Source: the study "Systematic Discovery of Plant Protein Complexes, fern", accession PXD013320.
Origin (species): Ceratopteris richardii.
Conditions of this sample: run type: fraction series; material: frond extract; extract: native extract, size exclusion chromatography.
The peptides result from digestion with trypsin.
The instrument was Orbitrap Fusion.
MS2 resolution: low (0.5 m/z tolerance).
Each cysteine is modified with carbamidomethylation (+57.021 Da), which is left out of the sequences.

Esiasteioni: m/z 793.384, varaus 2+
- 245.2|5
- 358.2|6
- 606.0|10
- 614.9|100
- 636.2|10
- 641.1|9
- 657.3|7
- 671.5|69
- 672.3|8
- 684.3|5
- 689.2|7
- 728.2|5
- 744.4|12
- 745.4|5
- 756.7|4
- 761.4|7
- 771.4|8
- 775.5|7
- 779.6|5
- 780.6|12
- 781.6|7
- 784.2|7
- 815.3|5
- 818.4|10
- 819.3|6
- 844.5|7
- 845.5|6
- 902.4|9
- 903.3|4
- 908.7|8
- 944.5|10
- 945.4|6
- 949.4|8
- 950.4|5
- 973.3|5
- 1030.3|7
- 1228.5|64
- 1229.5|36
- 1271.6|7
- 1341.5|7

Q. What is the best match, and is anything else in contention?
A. MILPTGASSFSEAM(ox)K - 0.99

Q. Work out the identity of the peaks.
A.
b2	245.2
b3	358.2
y12-18^2	606.0
y12^2	614.9
y13^2	671.5
b7	684.3
y6	728.2
b8	771.4
y7	815.3
y8	902.4
y8+i	903.3
y9	973.3
y10	1030.3
y12	1228.5
y12+i	1229.5
y13	1341.5

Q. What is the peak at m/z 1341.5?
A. m/z 1341.5 is identified as y13, representing the last 13 residues (LPTGASSFSEAMK), charge 1+.

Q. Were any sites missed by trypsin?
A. None.

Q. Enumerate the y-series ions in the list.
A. y6, y7, y8, y9, y10, y12 and y13.